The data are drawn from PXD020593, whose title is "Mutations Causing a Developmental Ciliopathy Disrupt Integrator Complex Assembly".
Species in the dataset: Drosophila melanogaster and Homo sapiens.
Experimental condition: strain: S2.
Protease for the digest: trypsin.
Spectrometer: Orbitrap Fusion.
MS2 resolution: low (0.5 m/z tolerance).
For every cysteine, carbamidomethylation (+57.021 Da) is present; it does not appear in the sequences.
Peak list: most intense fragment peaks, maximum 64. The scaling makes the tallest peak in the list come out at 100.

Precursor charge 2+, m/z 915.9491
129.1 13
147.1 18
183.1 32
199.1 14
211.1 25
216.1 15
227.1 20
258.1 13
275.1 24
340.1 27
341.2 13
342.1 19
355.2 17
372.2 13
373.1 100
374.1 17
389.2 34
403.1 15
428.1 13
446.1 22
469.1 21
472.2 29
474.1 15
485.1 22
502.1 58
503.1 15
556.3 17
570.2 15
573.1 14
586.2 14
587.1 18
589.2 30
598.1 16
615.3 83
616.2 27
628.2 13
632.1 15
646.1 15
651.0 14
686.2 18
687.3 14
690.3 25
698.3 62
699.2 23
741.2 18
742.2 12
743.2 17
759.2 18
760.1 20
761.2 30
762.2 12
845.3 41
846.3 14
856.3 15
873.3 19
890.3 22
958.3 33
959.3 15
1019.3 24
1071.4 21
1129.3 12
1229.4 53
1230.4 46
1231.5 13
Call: NTDDWQIIFPEVPEK (confidence 0.99)
Theoretical neutral mass: 1829.8836 Da
Precursor mass error: +0.0 ppm
Explained intensity: 35%
Cleavages seen: 10 of 14
Protein's organism: Drosophila melanogaster
Observed mass: 1829.884 Da
Ion assignments: y1-H2O (129.1) | y1 (147.1) | b2 (216.1) | y3 (373.1) | y3 isotope (374.1) | b4-H2O (428.1) | b4 (446.1) | y4 (472.2) | b5 (632.1) | y6 (698.3) | y6 isotope (699.2) | b6-NH3 (743.2) | b6 (760.1) | y7 (845.3) | y7 isotope (846.3) | b7-NH3 (856.3) | b7 (873.3) | y8 (958.3) | y8 isotope (959.3) | y9 (1071.4)